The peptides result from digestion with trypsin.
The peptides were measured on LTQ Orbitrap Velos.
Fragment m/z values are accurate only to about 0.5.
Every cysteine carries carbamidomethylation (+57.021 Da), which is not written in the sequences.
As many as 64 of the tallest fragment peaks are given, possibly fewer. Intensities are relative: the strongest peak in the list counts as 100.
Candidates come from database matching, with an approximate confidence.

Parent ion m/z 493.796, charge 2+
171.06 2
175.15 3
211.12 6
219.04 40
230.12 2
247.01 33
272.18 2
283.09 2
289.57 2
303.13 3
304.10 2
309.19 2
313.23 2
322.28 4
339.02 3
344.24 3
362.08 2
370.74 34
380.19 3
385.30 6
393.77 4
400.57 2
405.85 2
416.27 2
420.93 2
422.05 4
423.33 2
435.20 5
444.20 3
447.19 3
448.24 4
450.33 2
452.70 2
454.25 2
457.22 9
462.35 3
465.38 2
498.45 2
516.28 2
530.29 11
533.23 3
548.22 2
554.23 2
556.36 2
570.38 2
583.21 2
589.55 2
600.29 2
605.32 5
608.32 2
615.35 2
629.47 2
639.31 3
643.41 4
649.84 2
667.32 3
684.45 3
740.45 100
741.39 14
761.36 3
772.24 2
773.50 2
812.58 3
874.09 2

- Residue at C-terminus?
  Arginine (R).

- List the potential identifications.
  1) VFPLNIQR, secure

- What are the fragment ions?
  {"175.15": "y1", "219.04": "a2", "247.01": "b2", "303.13": "y2", "322.28": "y5++", "344.24": "b3", "370.74": "y6++", "416.27": "y3", "457.22": "b4", "530.29": "y4", "554.23": "b5-NH3", "643.41": "y5", "667.32": "b6-NH3", "684.45": "b6", "740.45": "y6", "741.39": "y6 13C", "812.58": "b7"}

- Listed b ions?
  b2, b3, b4, b6 and b7.

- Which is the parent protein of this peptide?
  Short chain dehydrogenase family protein (CGC20_0400, A0A3S7X8Y7), residues 99 to 106.

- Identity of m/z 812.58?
  The signal at m/z 812.58 corresponds to b7, namely the first 7 residues (VFPLNIQ), charge 1+.

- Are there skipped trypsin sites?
  Zero missed sites.